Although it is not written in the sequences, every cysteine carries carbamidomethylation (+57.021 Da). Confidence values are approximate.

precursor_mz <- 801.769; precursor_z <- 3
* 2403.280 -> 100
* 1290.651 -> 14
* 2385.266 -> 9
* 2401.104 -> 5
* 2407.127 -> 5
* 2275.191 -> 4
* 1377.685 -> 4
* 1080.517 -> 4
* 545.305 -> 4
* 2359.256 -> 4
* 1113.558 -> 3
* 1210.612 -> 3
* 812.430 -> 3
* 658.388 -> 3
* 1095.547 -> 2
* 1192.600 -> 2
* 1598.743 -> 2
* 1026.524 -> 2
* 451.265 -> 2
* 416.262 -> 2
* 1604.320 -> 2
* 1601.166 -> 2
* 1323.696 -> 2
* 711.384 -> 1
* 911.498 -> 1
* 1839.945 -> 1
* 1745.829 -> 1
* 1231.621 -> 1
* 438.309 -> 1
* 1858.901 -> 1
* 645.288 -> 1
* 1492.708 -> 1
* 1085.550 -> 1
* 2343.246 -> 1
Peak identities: y11 = 1210.612, y21 = 2275.191, b4 = 438.309, y11-18 = 1192.600, prec = 2403.280
First choice: KPLVIIAEDVDGEALSTLVLNR and a potassium ion in place of a proton (+37.956 Da), position not fixed by the fragments
Chance of being right: 40%
Other possibilities: nothing close

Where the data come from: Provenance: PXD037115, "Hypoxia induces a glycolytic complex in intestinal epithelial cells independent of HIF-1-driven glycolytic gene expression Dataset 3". Species: Homo sapiens. Protease used: trypsin. Analysis was carried out on Q Exactive. These are deconvoluted peaks, so an ion of higher charge, the precursor included, can appear at its 1+ m/z.